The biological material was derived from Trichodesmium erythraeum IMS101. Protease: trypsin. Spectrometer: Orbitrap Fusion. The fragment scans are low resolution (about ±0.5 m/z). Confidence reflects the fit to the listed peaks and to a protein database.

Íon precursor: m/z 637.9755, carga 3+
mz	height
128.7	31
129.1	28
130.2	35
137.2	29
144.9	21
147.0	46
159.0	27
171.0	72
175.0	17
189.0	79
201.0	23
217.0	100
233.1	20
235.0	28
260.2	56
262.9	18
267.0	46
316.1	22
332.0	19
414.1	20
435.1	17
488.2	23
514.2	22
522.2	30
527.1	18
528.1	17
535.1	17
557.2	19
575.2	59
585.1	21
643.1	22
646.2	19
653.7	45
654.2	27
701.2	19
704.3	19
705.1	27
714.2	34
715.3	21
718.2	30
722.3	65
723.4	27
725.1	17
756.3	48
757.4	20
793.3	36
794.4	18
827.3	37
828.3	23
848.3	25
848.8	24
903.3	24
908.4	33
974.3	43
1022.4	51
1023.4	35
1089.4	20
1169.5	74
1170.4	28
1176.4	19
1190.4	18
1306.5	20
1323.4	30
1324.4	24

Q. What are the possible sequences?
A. TDFLEHFNDAFSDLLK
ID confidence: secure, 99%

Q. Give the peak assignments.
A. 147.0 (y1), 260.2 (y2), 488.2 (y4), 575.2 (y5), 722.3 (y6), 793.3 (y7), 908.4 (y8), 1022.4 (y9), 1169.5 (y10), 585.1 (y10++), 1306.5 (y11), 653.7 (y11++), 718.2 (y12++), 848.3 (y14++), 217.0 (b2), 1190.4 (b10), 827.3 (b14++), 129.1 (y1-H2O), 557.2 (y5-H2O), 725.1 (b6-H2O), 189.0 (a2), 723.4 (y6 M+1), 794.4 (y7 M+1), 1023.4 (y9 M+1), 1170.4 (y10 M+1)

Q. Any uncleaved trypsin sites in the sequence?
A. None present.